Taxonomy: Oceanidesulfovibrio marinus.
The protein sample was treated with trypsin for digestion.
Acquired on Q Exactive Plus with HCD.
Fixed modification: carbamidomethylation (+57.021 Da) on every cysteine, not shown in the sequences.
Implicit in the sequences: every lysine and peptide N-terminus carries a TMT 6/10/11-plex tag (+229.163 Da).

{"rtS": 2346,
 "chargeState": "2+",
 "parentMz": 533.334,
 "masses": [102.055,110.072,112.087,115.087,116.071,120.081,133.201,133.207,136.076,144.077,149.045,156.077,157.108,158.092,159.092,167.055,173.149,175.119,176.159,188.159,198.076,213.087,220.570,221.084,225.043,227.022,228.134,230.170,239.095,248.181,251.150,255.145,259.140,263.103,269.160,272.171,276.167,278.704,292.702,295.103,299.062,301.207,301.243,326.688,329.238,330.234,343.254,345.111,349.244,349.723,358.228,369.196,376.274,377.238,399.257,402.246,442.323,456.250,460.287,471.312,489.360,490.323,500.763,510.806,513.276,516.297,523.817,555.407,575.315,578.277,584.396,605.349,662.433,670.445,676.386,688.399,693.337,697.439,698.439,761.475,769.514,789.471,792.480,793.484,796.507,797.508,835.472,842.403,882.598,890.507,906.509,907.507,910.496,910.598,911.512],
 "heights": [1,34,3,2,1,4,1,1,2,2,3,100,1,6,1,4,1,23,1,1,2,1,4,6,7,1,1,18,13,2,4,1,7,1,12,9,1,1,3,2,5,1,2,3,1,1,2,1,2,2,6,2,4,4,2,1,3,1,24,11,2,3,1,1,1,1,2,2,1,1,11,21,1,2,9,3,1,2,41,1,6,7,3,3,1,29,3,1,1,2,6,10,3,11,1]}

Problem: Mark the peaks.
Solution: 156.077: y1, 269.160: y2, 358.228: b1, 471.312: b2, 584.396: b3, 698.439: b4, 797.508: b5, 910.598: b6, 251.150: y2-H2O, 330.234: a1, 670.445: a4, 769.514: a5, 882.598: a6, 228.134: int LN, 110.072: immonium H, 230.170: cleaved tag

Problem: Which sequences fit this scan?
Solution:
- QLLNVLH - 0.98

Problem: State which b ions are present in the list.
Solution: b1, b2, b3, b4, b5 and b6.